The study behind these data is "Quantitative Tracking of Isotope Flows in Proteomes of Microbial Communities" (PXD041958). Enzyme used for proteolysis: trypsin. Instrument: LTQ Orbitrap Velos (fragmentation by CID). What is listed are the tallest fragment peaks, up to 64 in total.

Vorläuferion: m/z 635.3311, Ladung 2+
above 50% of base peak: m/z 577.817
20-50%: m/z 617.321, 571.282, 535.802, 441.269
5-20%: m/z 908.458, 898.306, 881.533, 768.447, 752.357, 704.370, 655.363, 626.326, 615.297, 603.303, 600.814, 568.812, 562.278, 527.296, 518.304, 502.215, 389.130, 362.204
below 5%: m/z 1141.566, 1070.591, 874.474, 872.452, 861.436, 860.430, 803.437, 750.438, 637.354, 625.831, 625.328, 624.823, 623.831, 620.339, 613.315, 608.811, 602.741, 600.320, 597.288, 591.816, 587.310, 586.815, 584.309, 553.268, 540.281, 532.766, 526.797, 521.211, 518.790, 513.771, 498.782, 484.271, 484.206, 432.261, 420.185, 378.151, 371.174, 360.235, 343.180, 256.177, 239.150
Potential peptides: {"DTGDILHRGGTK": "weak, 50%", "DTGDLLHRGGTK": "weak, 50%"}
Leucine and isoleucine cannot be told apart here.
Explained peaks (best match):
362.204 → y4
518.304 → y5 +R
655.363 → y6 +H
768.447 → y7 +L
881.533 → y8 +I
441.269 → y8^2
498.782 → y9^2 +D
527.296 → y10^2 +G
577.817 → y11^2 +T
389.130 → b4
502.215 → b5 +I
615.297 → b6 +L
752.357 → b7 +H
908.458 → b8 +R
562.278 → b11^2 +GGT
637.354 → y6-H2O
750.438 → y7-H2O
432.261 → y8-H2O^2
568.812 → y11-H2O^2
484.206 → b5-H2O
597.288 → b6-H2O
553.268 → b11-H2O^2
626.326 → precursor-H2O^2